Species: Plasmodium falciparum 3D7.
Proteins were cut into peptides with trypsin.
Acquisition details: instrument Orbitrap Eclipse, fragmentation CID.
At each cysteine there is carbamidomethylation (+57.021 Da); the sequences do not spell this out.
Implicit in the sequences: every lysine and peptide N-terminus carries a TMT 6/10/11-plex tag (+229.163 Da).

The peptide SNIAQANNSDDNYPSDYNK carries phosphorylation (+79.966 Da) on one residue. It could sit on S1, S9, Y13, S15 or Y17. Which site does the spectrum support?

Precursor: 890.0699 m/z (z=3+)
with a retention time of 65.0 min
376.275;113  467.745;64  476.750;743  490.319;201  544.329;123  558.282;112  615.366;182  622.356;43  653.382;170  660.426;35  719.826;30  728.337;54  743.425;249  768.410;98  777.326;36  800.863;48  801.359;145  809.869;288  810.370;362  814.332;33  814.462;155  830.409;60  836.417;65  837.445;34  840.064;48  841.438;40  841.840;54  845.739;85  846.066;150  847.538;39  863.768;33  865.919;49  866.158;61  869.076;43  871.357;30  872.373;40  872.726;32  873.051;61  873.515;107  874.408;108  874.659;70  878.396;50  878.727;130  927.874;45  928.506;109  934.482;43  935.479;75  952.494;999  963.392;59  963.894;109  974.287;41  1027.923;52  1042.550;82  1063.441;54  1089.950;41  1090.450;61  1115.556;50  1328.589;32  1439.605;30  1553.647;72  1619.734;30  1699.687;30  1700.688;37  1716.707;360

Checked against y7^2 at 558.282, y7 at 1115.556 and b12 at 1553.647: S9 fits, no fit for Y13. What is seen for y6^2 at 476.750, y6 at 952.494 and b13 at 1716.707 fits S9 and does not fit S15. Agreement with b4 at 615.366, b5 at 743.425 and b6 at 814.462 is found for S9 but not for S1. Modification site S9, peptide SNIAQANNS(+79.97)DDNYPSDYNK.

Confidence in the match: 0.99
What each peak is: y1 = 376.275, y2 = 490.319, y3 = 653.382, y4 = 768.410, y6 = 952.494, y6^2 = 476.750, y7 = 1115.556, y7^2 = 558.282, y13^2 = 927.874, y14^2 = 963.392, b3 = 544.329, b4 = 615.366, b5 = 743.425, b6 = 814.462, b7 = 928.506, b8 = 1042.550, b11 = 1439.605, b12 = 1553.647, b13 = 1716.707, y6-H2O = 934.482, y6-H2O^2 = 467.745, b13-NH3 = 1699.687, y14^2+i = 963.894, b13-NH3+i = 1700.688